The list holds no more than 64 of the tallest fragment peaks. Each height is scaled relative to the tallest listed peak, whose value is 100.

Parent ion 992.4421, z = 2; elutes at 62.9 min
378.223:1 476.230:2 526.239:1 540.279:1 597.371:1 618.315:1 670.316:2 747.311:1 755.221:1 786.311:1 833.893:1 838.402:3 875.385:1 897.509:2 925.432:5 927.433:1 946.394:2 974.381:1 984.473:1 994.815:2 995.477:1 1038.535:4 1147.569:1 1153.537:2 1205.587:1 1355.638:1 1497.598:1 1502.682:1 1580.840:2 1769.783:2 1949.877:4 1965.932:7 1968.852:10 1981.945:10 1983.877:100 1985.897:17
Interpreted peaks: 476.230 -> y4, 670.316 -> y6, 838.402 -> y8, 925.432 -> y9, 1038.535 -> y10, 1153.537 -> y11, 1502.682 -> y14, 875.385 -> y16²⁺
Putative peptide: FSGW[+3.9949]YDADLSPAGHEEAK 40%
Precursor neutral mass: 1982.870 Da

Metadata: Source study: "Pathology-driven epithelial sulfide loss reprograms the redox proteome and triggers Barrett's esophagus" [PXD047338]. The sample originates from Homo sapiens. Proteins were cut into peptides with trypsin. Source instrument: timsTOF Pro 2.